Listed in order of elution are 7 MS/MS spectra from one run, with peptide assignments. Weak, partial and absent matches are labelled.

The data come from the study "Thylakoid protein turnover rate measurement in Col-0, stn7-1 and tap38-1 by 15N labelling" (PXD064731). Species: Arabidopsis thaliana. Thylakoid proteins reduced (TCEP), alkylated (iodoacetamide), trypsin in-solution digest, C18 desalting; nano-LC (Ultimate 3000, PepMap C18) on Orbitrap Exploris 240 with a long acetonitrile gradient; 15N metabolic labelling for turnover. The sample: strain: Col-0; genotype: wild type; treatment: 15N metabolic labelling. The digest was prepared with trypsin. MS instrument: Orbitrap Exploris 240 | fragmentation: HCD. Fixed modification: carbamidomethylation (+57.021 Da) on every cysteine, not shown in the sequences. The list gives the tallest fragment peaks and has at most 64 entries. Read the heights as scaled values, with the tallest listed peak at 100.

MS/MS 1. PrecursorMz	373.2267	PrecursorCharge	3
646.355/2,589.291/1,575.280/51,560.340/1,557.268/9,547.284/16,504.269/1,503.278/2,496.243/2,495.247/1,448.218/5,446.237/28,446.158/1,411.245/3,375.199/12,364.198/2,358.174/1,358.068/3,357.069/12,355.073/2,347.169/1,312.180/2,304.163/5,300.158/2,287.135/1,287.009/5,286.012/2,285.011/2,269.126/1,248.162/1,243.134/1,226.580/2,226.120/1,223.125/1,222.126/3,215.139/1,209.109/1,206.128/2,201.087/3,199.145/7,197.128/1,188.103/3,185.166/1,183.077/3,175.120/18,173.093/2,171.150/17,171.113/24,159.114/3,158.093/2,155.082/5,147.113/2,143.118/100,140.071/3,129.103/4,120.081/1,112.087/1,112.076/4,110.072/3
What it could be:
  KIHGTGIVHR | probable
Molecular formula: C49H84N18O12
Error: +5.9 ppm
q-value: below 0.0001
Ions assigned:
646.355/2 = n/a,589.291/1 = n/a,575.280/51 = n/a,560.340/1 = n/a,557.268/9 = n/a,547.284/16 = n/a,504.269/1 = n/a,503.278/2 = n/a,496.243/2 = n/a,495.247/1 = n/a,448.218/5 = n/a,446.237/28 = n/a,446.158/1 = n/a,411.245/3 = y3,375.199/12 = n/a,364.198/2 = n/a,358.174/1 = n/a,358.068/3 = n/a,357.069/12 = n/a,355.073/2 = n/a,347.169/1 = n/a,312.180/2 = y2,304.163/5 = n/a,300.158/2 = n/a,287.135/1 = n/a,287.009/5 = n/a,286.012/2 = n/a,285.011/2 = n/a,269.126/1 = n/a,248.162/1 = n/a,243.134/1 = n/a,226.580/2 = n/a,226.120/1 = n/a,223.125/1 = n/a,222.126/3 = n/a,215.139/1 = n/a,209.109/1 = n/a,206.128/2 = y3^2+,201.087/3 = n/a,199.145/7 = n/a,197.128/1 = n/a,188.103/3 = n/a,185.166/1 = n/a,183.077/3 = n/a,175.120/18 = y1,173.093/2 = n/a,171.150/17 = n/a,171.113/24 = n/a,159.114/3 = n/a,158.093/2 = y1-NH3,155.082/5 = n/a,147.113/2 = n/a,143.118/100 = n/a,140.071/3 = n/a,129.103/4 = n/a,120.081/1 = n/a,112.087/1 = immonium R-NH3,112.076/4 = n/a,110.072/3 = immonium H

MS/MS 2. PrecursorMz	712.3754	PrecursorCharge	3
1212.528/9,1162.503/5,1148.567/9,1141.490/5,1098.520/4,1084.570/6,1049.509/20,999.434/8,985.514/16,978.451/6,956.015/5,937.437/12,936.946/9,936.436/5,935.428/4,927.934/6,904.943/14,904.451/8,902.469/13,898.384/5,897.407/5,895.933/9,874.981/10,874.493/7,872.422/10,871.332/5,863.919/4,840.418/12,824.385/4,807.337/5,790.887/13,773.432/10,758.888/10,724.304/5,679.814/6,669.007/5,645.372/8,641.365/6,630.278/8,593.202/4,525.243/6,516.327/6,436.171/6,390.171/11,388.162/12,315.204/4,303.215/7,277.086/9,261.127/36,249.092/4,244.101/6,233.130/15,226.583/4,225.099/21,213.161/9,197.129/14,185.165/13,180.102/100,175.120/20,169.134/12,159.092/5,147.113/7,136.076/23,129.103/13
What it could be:
  SHYPLGPVWNASGKPASAPAK | probable
Molecular formula: C98H147N27O27
Error: +3.9 ppm
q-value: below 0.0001
Ions assigned:
1212.528/9 = n/a,1162.503/5 = n/a,1148.567/9 = n/a,1141.490/5 = n/a,1098.520/4 = n/a,1084.570/6 = n/a,1049.509/20 = n/a,999.434/8 = n/a,985.514/16 = n/a,978.451/6 = n/a,956.015/5 = y19^2+,937.437/12 = n/a,936.946/9 = n/a,936.436/5 = n/a,935.428/4 = n/a,927.934/6 = n/a,904.943/14 = n/a,904.451/8 = n/a,902.469/13 = n/a,898.384/5 = n/a,897.407/5 = n/a,895.933/9 = n/a,874.981/10 = n/a,874.493/7 = n/a,872.422/10 = n/a,871.332/5 = n/a,863.919/4 = n/a,840.418/12 = n/a,824.385/4 = n/a,807.337/5 = n/a,790.887/13 = n/a,773.432/10 = n/a,758.888/10 = n/a,724.304/5 = n/a,679.814/6 = n/a,669.007/5 = n/a,645.372/8 = n/a,641.365/6 = y7,630.278/8 = n/a,593.202/4 = n/a,525.243/6 = n/a,516.327/6 = n/a,436.171/6 = n/a,390.171/11 = n/a,388.162/12 = b3,315.204/4 = y3,303.215/7 = n/a,277.086/9 = n/a,261.127/36 = n/a,249.092/4 = n/a,244.101/6 = n/a,233.130/15 = n/a,226.583/4 = n/a,225.099/21 = b2,213.161/9 = n/a,197.129/14 = n/a,185.165/13 = n/a,180.102/100 = n/a,175.120/20 = n/a,169.134/12 = n/a,159.092/5 = immonium W,147.113/7 = y1,136.076/23 = immonium Y,129.103/13 = y1-H2O

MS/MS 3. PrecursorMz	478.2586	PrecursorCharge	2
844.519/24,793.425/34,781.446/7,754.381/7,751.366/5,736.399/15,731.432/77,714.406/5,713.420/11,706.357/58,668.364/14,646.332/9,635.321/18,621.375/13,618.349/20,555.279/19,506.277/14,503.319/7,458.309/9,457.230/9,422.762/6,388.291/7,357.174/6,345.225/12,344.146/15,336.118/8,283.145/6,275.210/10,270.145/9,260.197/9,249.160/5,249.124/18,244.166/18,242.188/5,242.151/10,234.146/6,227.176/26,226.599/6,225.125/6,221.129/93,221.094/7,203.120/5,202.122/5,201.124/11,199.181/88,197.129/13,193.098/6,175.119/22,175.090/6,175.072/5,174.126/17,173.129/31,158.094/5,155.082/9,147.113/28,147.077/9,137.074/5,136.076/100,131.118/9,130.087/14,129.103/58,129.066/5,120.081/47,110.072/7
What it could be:
  SSLISSFSK | probable
Molecular formula: C42H70N10O15
Error: +0.5 ppm
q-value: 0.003
Ions assigned:
844.519/24 = n/a,793.425/34 = n/a,781.446/7 = y7,754.381/7 = n/a,751.366/5 = n/a,736.399/15 = n/a,731.432/77 = n/a,714.406/5 = n/a,713.420/11 = n/a,706.357/58 = n/a,668.364/14 = y6,646.332/9 = n/a,635.321/18 = n/a,621.375/13 = n/a,618.349/20 = n/a,555.279/19 = y5,506.277/14 = n/a,503.319/7 = n/a,458.309/9 = n/a,457.230/9 = n/a,422.762/6 = n/a,388.291/7 = n/a,357.174/6 = n/a,345.225/12 = n/a,344.146/15 = n/a,336.118/8 = n/a,283.145/6 = n/a,275.210/10 = n/a,270.145/9 = b3-H2O,260.197/9 = n/a,249.160/5 = n/a,249.124/18 = n/a,244.166/18 = n/a,242.188/5 = n/a,242.151/10 = n/a,234.146/6 = y2,227.176/26 = n/a,226.599/6 = n/a,225.125/6 = n/a,221.129/93 = n/a,221.094/7 = n/a,203.120/5 = n/a,202.122/5 = n/a,201.124/11 = n/a,199.181/88 = n/a,197.129/13 = n/a,193.098/6 = n/a,175.119/22 = n/a,175.090/6 = n/a,175.072/5 = b2,174.126/17 = n/a,173.129/31 = n/a,158.094/5 = n/a,155.082/9 = n/a,147.113/28 = y1,147.077/9 = a2,137.074/5 = n/a,136.076/100 = n/a,131.118/9 = n/a,130.087/14 = y1-NH3,129.103/58 = y1-H2O,129.066/5 = n/a,120.081/47 = immonium F,110.072/7 = n/a

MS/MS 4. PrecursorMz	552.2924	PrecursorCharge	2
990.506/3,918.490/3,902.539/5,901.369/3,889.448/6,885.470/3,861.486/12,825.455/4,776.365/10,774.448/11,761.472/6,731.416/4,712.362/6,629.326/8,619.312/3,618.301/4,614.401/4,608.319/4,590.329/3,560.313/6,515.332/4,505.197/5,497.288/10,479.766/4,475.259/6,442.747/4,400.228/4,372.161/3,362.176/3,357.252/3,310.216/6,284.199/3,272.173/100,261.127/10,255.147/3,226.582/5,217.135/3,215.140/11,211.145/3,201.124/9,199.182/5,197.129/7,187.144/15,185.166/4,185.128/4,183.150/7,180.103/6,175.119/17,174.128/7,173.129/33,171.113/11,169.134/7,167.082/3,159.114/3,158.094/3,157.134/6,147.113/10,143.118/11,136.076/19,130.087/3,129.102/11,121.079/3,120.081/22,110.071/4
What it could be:
  LTIM(ox)IEDPR | confident
Molecular formula: C47H82N12O16S
Error: +0.9 ppm
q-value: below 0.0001
Ions assigned:
990.506/3 = n/a,918.490/3 = n/a,902.539/5 = n/a,901.369/3 = n/a,889.448/6 = y7,885.470/3 = n/a,861.486/12 = n/a,825.455/4 = y7-CH4SO,776.365/10 = y6,774.448/11 = n/a,761.472/6 = n/a,731.416/4 = n/a,712.362/6 = y6-CH4SO,629.326/8 = y5,619.312/3 = n/a,618.301/4 = n/a,614.401/4 = n/a,608.319/4 = n/a,590.329/3 = n/a,560.313/6 = n/a,515.332/4 = n/a,505.197/5 = internal M(ox)IED,497.288/10 = n/a,479.766/4 = n/a,475.259/6 = b4,442.747/4 = n/a,400.228/4 = n/a,372.161/3 = n/a,362.176/3 = internal TIM(ox),357.252/3 = n/a,310.216/6 = b3-H2O,284.199/3 = n/a,272.173/100 = y2,261.127/10 = n/a,255.147/3 = y2-NH3,226.582/5 = n/a,217.135/3 = n/a,215.140/11 = b2,211.145/3 = n/a,201.124/9 = n/a,199.182/5 = n/a,197.129/7 = b2-H2O,187.144/15 = a2,185.166/4 = n/a,185.128/4 = n/a,183.150/7 = n/a,180.103/6 = n/a,175.119/17 = y1,174.128/7 = n/a,173.129/33 = n/a,171.113/11 = n/a,169.134/7 = n/a,167.082/3 = n/a,159.114/3 = n/a,158.094/3 = y1-NH3,157.134/6 = n/a,147.113/10 = n/a,143.118/11 = n/a,136.076/19 = n/a,130.087/3 = n/a,129.102/11 = n/a,121.079/3 = n/a,120.081/22 = n/a,110.071/4 = n/a

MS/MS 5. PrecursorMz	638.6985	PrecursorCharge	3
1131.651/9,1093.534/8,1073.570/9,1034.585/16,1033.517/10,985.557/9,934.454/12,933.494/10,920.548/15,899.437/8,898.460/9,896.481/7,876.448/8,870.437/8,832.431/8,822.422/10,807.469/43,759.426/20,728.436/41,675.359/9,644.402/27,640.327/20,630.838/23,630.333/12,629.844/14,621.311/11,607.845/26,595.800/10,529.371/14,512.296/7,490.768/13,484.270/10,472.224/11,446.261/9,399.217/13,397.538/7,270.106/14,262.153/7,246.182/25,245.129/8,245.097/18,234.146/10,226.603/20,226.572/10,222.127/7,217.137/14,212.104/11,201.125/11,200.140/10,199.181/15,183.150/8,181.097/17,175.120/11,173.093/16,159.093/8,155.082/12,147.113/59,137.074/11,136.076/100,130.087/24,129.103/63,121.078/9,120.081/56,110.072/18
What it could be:
  KGFGALGQLSNIPLKQDK | possible
Ions assigned:
1131.651/9 = n/a,1093.534/8 = n/a,1073.570/9 = b11,1034.585/16 = n/a,1033.517/10 = n/a,985.557/9 = n/a,934.454/12 = n/a,933.494/10 = n/a,920.548/15 = n/a,899.437/8 = n/a,898.460/9 = n/a,896.481/7 = n/a,876.448/8 = n/a,870.437/8 = n/a,832.431/8 = n/a,822.422/10 = n/a,807.469/43 = n/a,759.426/20 = b8,728.436/41 = y6,675.359/9 = n/a,644.402/27 = n/a,640.327/20 = n/a,630.838/23 = n/a,630.333/12 = n/a,629.844/14 = n/a,621.311/11 = n/a,607.845/26 = n/a,595.800/10 = n/a,529.371/14 = n/a,512.296/7 = n/a,490.768/13 = n/a,484.270/10 = n/a,472.224/11 = n/a,446.261/9 = n/a,399.217/13 = n/a,397.538/7 = n/a,270.106/14 = n/a,262.153/7 = n/a,246.182/25 = n/a,245.129/8 = n/a,245.097/18 = n/a,234.146/10 = n/a,226.603/20 = n/a,226.572/10 = n/a,222.127/7 = b5-H2O^2+,217.137/14 = n/a,212.104/11 = n/a,201.125/11 = n/a,200.140/10 = n/a,199.181/15 = n/a,183.150/8 = n/a,181.097/17 = n/a,175.120/11 = n/a,173.093/16 = n/a,159.093/8 = n/a,155.082/12 = n/a,147.113/59 = y1,137.074/11 = n/a,136.076/100 = n/a,130.087/24 = y1-NH3,129.103/63 = y1-H2O,121.078/9 = n/a,120.081/56 = immonium F,110.072/18 = n/a

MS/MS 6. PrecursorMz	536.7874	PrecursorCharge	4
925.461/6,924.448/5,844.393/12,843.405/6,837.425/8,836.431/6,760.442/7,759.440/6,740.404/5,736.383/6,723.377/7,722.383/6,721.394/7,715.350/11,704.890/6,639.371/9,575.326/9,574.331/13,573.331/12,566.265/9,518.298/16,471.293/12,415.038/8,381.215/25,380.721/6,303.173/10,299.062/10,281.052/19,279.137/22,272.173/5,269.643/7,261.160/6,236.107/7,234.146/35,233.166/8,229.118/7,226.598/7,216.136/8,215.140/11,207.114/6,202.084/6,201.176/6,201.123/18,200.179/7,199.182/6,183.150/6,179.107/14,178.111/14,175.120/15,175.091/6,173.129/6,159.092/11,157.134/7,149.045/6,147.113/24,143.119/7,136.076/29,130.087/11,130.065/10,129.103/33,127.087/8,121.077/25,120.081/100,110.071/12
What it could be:
  GSHNIGVAMATEHGLVVPNIK | probable
Molecular formula: C93H154N28O28S
Error: -0.1 ppm
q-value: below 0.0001
Ions assigned:
925.461/6 = n/a,924.448/5 = n/a,844.393/12 = n/a,843.405/6 = n/a,837.425/8 = b17^2+,836.431/6 = n/a,760.442/7 = n/a,759.440/6 = n/a,740.404/5 = y14^2+,736.383/6 = b8,723.377/7 = n/a,722.383/6 = n/a,721.394/7 = n/a,715.350/11 = n/a,704.890/6 = y13^2+,639.371/9 = y12^2+,575.326/9 = n/a,574.331/13 = n/a,573.331/12 = n/a,566.265/9 = b6,518.298/16 = n/a,471.293/12 = y4,415.038/8 = n/a,381.215/25 = n/a,380.721/6 = n/a,303.173/10 = n/a,299.062/10 = n/a,281.052/19 = n/a,279.137/22 = n/a,272.173/5 = n/a,269.643/7 = n/a,261.160/6 = n/a,236.107/7 = n/a,234.146/35 = n/a,233.166/8 = n/a,229.118/7 = n/a,226.598/7 = n/a,216.136/8 = n/a,215.140/11 = n/a,207.114/6 = n/a,202.084/6 = n/a,201.176/6 = n/a,201.123/18 = n/a,200.179/7 = n/a,199.182/6 = n/a,183.150/6 = n/a,179.107/14 = y3-NH3^2+,178.111/14 = n/a,175.120/15 = n/a,175.091/6 = n/a,173.129/6 = n/a,159.092/11 = n/a,157.134/7 = n/a,149.045/6 = n/a,147.113/24 = y1,143.119/7 = n/a,136.076/29 = n/a,130.087/11 = y1-NH3,130.065/10 = n/a,129.103/33 = y1-H2O,127.087/8 = n/a,121.077/25 = n/a,120.081/100 = n/a,110.071/12 = immonium H

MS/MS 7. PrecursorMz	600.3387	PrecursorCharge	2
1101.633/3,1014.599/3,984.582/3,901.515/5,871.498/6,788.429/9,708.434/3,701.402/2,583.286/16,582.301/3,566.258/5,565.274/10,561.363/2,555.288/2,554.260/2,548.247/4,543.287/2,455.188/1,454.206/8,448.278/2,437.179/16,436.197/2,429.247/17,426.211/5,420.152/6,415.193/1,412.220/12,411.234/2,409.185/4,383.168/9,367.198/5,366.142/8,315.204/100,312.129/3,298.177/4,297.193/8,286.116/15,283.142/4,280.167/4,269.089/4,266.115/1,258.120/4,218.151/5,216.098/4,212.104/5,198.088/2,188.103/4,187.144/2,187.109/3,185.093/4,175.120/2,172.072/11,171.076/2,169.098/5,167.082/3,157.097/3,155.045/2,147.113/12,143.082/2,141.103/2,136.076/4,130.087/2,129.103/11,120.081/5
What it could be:
  NTLYFISTIK | probable
Molecular formula: C57H90N12O16
Error: +2.6 ppm
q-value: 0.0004
Ions assigned:
1101.633/3 = n/a,1014.599/3 = n/a,984.582/3 = y8,901.515/5 = n/a,871.498/6 = y7,788.429/9 = n/a,708.434/3 = y6,701.402/2 = n/a,583.286/16 = n/a,582.301/3 = n/a,566.258/5 = n/a,565.274/10 = n/a,561.363/2 = y5,555.288/2 = n/a,554.260/2 = n/a,548.247/4 = n/a,543.287/2 = n/a,455.188/1 = n/a,454.206/8 = n/a,448.278/2 = y4,437.179/16 = n/a,436.197/2 = n/a,429.247/17 = n/a,426.211/5 = n/a,420.152/6 = n/a,415.193/1 = n/a,412.220/12 = n/a,411.234/2 = n/a,409.185/4 = n/a,383.168/9 = n/a,367.198/5 = n/a,366.142/8 = n/a,315.204/100 = n/a,312.129/3 = n/a,298.177/4 = n/a,297.193/8 = n/a,286.116/15 = n/a,283.142/4 = n/a,280.167/4 = n/a,269.089/4 = n/a,266.115/1 = n/a,258.120/4 = n/a,218.151/5 = n/a,216.098/4 = b2,212.104/5 = n/a,198.088/2 = b2-H2O,188.103/4 = a2,187.144/2 = n/a,187.109/3 = n/a,185.093/4 = n/a,175.120/2 = n/a,172.072/11 = n/a,171.076/2 = n/a,169.098/5 = n/a,167.082/3 = n/a,157.097/3 = n/a,155.045/2 = n/a,147.113/12 = y1,143.082/2 = n/a,141.103/2 = n/a,136.076/4 = immonium Y,130.087/2 = y1-NH3,129.103/11 = y1-H2O,120.081/5 = immonium F